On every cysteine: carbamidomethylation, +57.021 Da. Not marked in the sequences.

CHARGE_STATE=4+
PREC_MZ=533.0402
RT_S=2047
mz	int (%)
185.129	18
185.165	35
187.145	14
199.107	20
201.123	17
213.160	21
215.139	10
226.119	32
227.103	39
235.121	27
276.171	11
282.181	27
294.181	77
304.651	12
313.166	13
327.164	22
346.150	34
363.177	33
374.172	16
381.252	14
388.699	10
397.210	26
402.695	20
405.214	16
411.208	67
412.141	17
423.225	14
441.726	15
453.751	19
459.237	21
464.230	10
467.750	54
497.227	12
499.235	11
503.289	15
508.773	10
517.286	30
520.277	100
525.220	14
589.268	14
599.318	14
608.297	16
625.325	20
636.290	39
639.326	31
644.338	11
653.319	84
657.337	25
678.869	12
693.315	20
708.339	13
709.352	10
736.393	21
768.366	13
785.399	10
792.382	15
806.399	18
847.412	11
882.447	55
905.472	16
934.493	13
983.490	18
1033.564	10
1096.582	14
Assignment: KLCNHPALVLTPQHPEFK
How sure: near certain
Modified residues: only the fixed ones
Chemical formula: C97H153N27O25S
Monoisotopic mass: 2128.1252 Da
Protein's organism: Homo sapiens
Peak labels:
185.129: AL internal
185.165: LV-CO internal
187.145: LT-CO internal
199.107: TP internal
213.160: LV internal
215.139: LT internal
226.119: PQ internal
227.103: PE internal
235.121: HP internal
276.171: y2-H2O
282.181: PAL internal
294.181: y2
327.164: b5 2+
363.177: PQH internal
374.172: PEF internal
381.252: PALV internal
402.695: b7-NH3 2+
405.214: y3-H2O
411.208: b7 2+
412.141: CNH internal
423.225: y3
441.726: y7 2+
459.237: b8-NH3 2+
467.750: b8 2+
499.235: b4-NH3
508.773: b9-NH3 2+
517.286: b9 2+
520.277: y4
525.220: LCNH internal
625.325: a5
636.290: b5-NH3
639.326: y5-H2O
653.319: b5
657.337: y5
768.366: y6-NH3
785.399: y6
882.447: y7
934.493: b8
983.490: y8
1033.564: b9
1096.582: y9

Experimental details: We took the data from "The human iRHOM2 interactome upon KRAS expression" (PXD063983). The biological material was derived from Homo sapiens. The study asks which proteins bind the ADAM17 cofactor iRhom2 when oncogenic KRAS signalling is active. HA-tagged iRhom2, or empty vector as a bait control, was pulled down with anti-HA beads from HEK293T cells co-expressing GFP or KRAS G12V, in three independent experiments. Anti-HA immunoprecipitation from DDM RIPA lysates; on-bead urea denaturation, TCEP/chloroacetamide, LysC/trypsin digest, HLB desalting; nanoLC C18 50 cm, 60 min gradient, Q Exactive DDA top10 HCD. Experimental condition: material: cells (anti-HA immunoprecipitate); genotype: HA-iRhom2 wild type; treatment: KRAS G12V expression; medium: DMEM high glucose with 10% FBS; extract: anti-HA pull-down, on-bead tryptic digest. The proteins had been digested by trypsin. Mass spectrometer: Q Exactive. Fragmentation method: HCD.